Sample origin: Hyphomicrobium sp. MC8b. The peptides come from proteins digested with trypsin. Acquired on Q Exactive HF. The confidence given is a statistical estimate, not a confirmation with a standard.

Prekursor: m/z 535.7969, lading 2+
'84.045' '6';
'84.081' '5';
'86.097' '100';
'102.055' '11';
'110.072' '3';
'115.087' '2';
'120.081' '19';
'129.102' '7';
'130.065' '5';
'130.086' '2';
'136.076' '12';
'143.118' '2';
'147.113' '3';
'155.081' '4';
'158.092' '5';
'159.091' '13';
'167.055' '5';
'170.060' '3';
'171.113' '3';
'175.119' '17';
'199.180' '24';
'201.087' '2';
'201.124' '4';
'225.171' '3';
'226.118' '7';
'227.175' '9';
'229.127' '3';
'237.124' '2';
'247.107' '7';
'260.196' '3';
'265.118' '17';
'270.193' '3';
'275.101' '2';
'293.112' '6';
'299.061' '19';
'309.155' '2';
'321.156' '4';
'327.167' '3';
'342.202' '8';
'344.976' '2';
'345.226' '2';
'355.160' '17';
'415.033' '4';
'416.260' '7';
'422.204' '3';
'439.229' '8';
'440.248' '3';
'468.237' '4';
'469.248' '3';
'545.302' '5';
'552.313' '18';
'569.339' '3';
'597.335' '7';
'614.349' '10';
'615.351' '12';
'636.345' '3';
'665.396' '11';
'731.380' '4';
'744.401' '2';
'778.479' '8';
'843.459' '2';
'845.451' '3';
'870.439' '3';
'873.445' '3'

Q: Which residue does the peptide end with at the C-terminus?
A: Arginine (R)

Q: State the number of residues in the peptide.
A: 8 amino acid residues.

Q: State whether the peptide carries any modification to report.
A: No, nothing to report.

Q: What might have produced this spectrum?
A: EYLIITYR (firm)

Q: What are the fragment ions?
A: 84.05: immonium E-H2O, 86.10: immonium L/I, 102.06: a1, 136.08: immonium Y, 158.09: y1-NH3, 175.12: y1, 199.18: internal-LI-CO, 227.18: internal-LI, 265.12: a2, 275.10: b2-H2O, 293.11: b2, 321.16: y2-NH3, 422.20: y3-NH3, 439.23: y3, 552.31: y4, 614.35: b5-H2O, 665.40: y5, 778.48: y6

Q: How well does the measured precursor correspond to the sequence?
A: That is an error of -1.4 ppm, since the calculated m/z is 535.7977.

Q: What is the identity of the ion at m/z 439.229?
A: The m/z 439.229 peak is y3, meaning the last 3 residues (TYR), charge 1+.

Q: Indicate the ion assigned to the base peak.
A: The peak at m/z 86.097 is the ion immonium L/I, which here means the immonium ion of leucine or isoleucine.